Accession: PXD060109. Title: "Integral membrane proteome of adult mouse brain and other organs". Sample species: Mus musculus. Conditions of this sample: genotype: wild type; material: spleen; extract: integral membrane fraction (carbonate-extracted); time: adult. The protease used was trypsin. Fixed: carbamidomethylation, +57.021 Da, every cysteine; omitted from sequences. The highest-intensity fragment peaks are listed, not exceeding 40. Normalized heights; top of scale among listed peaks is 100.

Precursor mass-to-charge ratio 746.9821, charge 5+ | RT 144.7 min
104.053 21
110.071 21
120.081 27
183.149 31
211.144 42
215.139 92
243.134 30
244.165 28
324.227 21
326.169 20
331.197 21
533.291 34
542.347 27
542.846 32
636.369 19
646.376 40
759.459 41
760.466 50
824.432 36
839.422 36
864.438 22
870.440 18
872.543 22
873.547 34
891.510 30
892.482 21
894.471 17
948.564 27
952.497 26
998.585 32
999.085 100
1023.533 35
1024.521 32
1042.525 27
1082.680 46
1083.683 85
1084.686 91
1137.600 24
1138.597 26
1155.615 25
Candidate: QDLDKEASRPLELWDLLHFSSQVAQGMAFLASK, low
Ion assignments: imm(M) (104.053), imm(H) (110.071), imm(F) (120.081), y6 (636.369), y8 (824.432), y23^3 (864.438), b22^3 (870.440), y9 (952.497), y10 (1023.533)
Likely interfering peptide: ELTLMALHMIPLILLTTSPK, charge 3, m/z 745.77; its peaks: b2 (243.134), y2 (244.165), y3 (331.197), y5 (533.291), y6 (646.376), y7 (759.459), y8 (872.543), y10 (1082.680)